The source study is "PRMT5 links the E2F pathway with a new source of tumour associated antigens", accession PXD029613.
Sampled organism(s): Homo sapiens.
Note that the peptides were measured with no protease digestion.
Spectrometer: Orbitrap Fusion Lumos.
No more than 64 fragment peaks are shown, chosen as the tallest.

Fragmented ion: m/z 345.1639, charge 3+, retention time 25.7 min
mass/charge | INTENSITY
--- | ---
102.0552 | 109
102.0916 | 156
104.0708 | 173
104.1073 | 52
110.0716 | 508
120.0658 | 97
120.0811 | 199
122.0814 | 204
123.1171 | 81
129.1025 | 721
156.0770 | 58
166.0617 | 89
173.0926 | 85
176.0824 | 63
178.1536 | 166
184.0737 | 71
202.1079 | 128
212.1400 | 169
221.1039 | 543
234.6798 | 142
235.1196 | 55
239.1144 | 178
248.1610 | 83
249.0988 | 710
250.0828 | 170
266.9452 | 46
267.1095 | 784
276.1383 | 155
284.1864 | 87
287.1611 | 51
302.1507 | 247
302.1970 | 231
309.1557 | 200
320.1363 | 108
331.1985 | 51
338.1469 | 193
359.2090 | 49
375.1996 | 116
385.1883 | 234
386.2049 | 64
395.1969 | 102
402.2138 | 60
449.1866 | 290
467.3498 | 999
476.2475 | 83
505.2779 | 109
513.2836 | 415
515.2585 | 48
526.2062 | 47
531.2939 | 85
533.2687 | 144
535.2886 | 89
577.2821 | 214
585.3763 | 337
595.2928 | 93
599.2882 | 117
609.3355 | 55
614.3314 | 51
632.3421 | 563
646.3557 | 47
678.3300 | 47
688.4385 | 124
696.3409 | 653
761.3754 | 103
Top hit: AEHPGFM(ox)KT
How sure: firm
Precursor mass error: +0.0 ppm
Share of listed intensity explained: 24%
Cleavages seen: 5 of 8
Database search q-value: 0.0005
Peak assignments:
696.34 y6+
632.34 y6-CH4SO+
110.07 Imm-H
120.08 Imm-F
338.15 b3+
599.29 y5+
102.06 y1-H2O+
320.14 b3-H2O+
395.20 y3+
120.07 y1+
535.29 y5-CH4SO+
173.09 a2+
248.16 y2+
331.20 y3-CH4SO+
678.33 y6-H2O+